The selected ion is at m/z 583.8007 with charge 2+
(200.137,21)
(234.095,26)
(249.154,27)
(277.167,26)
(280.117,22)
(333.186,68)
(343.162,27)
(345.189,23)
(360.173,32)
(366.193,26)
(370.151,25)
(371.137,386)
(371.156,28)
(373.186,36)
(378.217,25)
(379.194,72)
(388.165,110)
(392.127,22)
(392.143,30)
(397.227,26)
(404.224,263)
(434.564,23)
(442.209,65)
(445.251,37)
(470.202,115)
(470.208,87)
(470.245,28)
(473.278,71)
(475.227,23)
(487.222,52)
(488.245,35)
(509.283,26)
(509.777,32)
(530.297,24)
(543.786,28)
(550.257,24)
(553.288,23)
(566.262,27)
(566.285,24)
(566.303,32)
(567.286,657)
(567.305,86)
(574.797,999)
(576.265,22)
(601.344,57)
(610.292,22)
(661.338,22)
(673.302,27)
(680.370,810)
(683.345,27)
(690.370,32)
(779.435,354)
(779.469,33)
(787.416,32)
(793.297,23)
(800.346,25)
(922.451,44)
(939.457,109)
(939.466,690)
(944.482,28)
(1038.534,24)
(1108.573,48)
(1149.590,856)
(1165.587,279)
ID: QVC[Carbamidomethyl]VIYAGTR (confident)
Elemental formula: C50H83N15O15S | Bond coverage: 7 of 9 | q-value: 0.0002 | Source protein: ATP synthase subunit alpha (atpA, B8H5I2) | Position in protein: 442-451 | Species: Caulobacter vibrioides | Cleavage: one end was not made by the enzyme | Order taken from the database: G8-R10
Interpreted peaks:
(200.137,21) <a2>
(234.095,26) <?>
(249.154,27) <?>
(277.167,26) <?>
(280.117,22) <?>
(333.186,68) <y3>
(343.162,27) <?>
(345.189,23) <?>
(360.173,32) <a3>
(366.193,26) <?>
(370.151,25) <b3-H2O>
(371.137,386) <b3-NH3>
(371.156,28) <?>
(373.186,36) <int C[Carbamidomethyl]VI>
(378.217,25) <?>
(379.194,72) <?>
(388.165,110) <b3>
(392.127,22) <?>
(392.143,30) <?>
(397.227,26) <?>
(404.224,263) <y4>
(434.564,23) <?>
(442.209,65) <?>
(445.251,37) <?>
(470.202,115) <?>
(470.208,87) <b4-NH3>
(470.245,28) <?>
(473.278,71) <?>
(475.227,23) <?>
(487.222,52) <?>
(488.245,35) <?>
(509.283,26) <?>
(509.777,32) <?>
(530.297,24) <?>
(543.786,28) <?>
(550.257,24) <y5-NH3>
(553.288,23) <?>
(566.262,27) <?>
(566.285,24) <?>
(566.303,32) <?>
(567.286,657) <y5>
(567.305,86) <?>
(574.797,999) <precursor-H2O^2+>
(576.265,22) <?>
(601.344,57) <?>
(610.292,22) <?>
(661.338,22) <?>
(673.302,27) <?>
(680.370,810) <y6>
(683.345,27) <?>
(690.370,32) <?>
(779.435,354) <y7>
(779.469,33) <?>
(787.416,32) <?>
(793.297,23) <?>
(800.346,25) <?>
(922.451,44) <y8-NH3>
(939.457,109) <?>
(939.466,690) <y8>
(944.482,28) <?>
(1038.534,24) <y9>
(1108.573,48) <?>
(1149.590,856) <?>
(1165.587,279) <?>

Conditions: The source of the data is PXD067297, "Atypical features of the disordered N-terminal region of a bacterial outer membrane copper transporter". The sample comes from Caulobacter vibrioides NA1000. Sample conditions: strain: NA1000; medium: PYE. Protein digestion was performed with trypsin. The instrument in this experiment was timsTOF Pro.